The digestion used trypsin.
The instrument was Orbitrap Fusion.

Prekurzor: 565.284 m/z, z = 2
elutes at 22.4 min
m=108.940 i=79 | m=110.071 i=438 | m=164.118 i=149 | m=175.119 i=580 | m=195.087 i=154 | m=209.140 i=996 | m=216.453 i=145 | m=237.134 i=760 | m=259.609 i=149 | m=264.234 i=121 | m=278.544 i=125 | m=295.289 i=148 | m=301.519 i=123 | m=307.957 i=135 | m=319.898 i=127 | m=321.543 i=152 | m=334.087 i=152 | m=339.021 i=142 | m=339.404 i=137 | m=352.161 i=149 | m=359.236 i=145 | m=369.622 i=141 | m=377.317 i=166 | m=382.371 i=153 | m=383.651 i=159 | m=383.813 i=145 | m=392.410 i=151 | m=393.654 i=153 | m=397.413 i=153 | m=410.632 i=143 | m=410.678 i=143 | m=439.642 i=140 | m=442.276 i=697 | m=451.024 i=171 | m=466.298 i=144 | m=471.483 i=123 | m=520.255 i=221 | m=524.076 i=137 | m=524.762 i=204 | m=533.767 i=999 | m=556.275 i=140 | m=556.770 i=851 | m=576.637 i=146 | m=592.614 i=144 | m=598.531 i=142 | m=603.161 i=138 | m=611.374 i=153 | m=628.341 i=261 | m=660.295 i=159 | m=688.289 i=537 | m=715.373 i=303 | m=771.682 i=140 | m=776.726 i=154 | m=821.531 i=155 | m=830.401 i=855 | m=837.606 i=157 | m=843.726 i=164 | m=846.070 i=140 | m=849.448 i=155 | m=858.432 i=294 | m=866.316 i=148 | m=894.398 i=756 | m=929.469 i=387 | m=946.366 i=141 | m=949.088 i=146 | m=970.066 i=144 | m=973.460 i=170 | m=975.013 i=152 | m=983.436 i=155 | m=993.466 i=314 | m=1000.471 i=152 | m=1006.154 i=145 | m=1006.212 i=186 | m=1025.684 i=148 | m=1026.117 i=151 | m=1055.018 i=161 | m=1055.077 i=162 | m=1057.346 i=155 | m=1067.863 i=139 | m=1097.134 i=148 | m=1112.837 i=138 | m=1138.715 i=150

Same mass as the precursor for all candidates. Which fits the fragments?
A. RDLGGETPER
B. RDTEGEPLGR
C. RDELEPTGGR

Select B (RDTEGEPLGR). The counts of b and y ions that match are 3 for A, 6 for B and 3 for C.

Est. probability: 0.99
Peak identities:
y1 175.119
y4 442.276
p-H2O^2 556.275
p-NH3^2 556.770
y6 628.341
a6 660.295
b6 688.289
y8 858.432
y9 973.460